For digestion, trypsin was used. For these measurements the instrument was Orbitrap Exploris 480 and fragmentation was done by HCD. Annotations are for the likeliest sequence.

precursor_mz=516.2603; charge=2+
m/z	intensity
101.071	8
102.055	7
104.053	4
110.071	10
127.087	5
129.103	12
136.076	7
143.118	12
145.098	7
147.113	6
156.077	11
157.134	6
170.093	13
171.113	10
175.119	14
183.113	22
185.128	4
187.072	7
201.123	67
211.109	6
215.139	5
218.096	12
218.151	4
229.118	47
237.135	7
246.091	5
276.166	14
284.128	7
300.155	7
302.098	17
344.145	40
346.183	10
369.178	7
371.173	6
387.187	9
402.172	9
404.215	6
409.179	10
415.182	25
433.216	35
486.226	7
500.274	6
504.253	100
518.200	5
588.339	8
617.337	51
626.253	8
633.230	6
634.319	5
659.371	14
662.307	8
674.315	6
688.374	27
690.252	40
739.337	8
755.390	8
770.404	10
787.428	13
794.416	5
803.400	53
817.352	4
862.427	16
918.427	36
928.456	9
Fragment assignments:
y_5 504.253
a_2 201.123
y_8 803.400
y_6 617.337
b_2 229.118
b_3 344.145
y_9 918.427
y_4 433.216
y_7 688.374
b_4 415.182
internal DDA 302.098
y_1 175.119
y_3 346.183
a_4 387.187
internal DA 187.072
internal DAL 300.155
b_2-18 211.109
internal AL-28 157.134
internal AL 185.128
Rank 1: LDDALASGNR
Confidence: 0.99
Modified residues: none
Calculated monoisotopic mass: 1030.5043 Da
Matched intensity: 58%
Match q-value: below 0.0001
Another precursor seems to contribute: NMQAALGEAK, 2+, precursor 516.76. Ions: y_1 147.113, y_2 218.151, b_2 246.091, y_4 404.215, y_6 588.339, y_7 659.371, y_8 787.428